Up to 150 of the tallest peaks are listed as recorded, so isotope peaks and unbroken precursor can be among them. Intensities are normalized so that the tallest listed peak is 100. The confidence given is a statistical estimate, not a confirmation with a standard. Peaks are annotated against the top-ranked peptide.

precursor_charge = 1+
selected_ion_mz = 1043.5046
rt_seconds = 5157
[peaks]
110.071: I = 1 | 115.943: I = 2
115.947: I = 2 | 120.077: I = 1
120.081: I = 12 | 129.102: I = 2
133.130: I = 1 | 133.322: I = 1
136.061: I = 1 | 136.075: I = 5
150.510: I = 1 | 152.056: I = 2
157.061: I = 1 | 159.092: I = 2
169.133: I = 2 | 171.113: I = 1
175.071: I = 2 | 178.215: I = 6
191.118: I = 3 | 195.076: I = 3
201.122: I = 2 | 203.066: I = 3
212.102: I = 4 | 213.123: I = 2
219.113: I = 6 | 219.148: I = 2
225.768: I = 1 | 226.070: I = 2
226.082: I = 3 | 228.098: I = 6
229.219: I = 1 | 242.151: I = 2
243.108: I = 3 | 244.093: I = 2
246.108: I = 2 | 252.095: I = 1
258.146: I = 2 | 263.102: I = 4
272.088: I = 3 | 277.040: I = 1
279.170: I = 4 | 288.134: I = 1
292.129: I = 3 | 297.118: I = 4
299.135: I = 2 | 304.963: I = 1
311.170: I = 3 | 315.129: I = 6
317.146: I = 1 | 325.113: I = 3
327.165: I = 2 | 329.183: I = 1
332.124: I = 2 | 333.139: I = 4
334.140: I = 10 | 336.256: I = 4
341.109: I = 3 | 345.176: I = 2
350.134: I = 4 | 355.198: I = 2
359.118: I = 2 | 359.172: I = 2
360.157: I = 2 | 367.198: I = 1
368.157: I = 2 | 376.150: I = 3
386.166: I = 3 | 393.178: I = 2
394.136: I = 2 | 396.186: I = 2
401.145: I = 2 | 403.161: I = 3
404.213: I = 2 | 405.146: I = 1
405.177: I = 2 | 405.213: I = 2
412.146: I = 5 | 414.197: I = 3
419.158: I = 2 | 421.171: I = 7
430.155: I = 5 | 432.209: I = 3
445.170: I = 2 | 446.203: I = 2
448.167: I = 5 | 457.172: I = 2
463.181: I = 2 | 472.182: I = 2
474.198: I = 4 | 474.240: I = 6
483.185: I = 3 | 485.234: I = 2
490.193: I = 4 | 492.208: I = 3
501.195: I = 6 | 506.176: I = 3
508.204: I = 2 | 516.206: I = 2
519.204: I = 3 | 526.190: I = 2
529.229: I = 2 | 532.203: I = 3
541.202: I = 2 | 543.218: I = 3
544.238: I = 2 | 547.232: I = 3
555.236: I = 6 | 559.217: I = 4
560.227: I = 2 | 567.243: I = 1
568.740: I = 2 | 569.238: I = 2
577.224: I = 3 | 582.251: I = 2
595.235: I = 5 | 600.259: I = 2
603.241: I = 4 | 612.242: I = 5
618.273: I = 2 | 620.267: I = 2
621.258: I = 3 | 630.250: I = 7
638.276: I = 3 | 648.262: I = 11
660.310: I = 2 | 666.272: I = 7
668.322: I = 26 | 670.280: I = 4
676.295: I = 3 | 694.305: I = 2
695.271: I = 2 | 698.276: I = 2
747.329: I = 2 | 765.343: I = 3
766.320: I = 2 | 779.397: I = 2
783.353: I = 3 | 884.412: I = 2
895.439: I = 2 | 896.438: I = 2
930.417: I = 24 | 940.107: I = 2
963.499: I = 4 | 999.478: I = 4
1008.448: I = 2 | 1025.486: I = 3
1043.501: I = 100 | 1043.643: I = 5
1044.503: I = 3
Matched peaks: 279.170 -> y2+ +FL | 219.113 -> b2+ +AF | 334.140 -> b3+ +D | 421.171 -> b4+ +S | 508.204 -> b5+ +S | 595.235 -> b6+ +S | 666.272 -> b7+ +A | 765.343 -> b8+ +V | 490.193 -> b5-H2O+ | 577.224 -> b6-H2O+ | 648.262 -> b7-H2O+ | 747.329 -> b8-H2O+ | 191.118 -> a2+ | 393.178 -> a4+ | 567.243 -> a6+ | 638.276 -> a7+ | 1025.486 -> parent-H2O+ | 1043.501 -> parent+ | 228.098 -> int(SSA-H2O) | 246.108 -> int(SSA) | 258.146 -> int(SAV) | 332.124 -> int(FDS-H2O) | 333.139 -> int(SSSA) | 345.176 -> int(SSAV) | 350.134 -> int(FDS) | 405.213 -> int(SAVF) | 120.081 -> imm(F) | 1044.503 -> parent+ isotope
Proposed sequence: AFDSSSAVFL
Match confidence: high
PTMs: none
Elemental formula: C48H70N10O16
Calculated mass: 1042.4971 Da
Precursor mass error: +0.2 ppm
Explained intensity: 38%
Bonds covered: 7 of 9
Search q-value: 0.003
Organism: Homo sapiens
Precursor neutral mass: 1042.497 Da

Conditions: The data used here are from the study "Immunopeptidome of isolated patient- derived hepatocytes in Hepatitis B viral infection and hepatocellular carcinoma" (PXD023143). The biological source of the sample is Homo sapiens. Experimental condition: extract: HLA-I bound peptides (immunoprecipitation). The peptides under study were measured in the absence of a protease digestion step. Spectra from Orbitrap Fusion Lumos, fragmentation method HCD.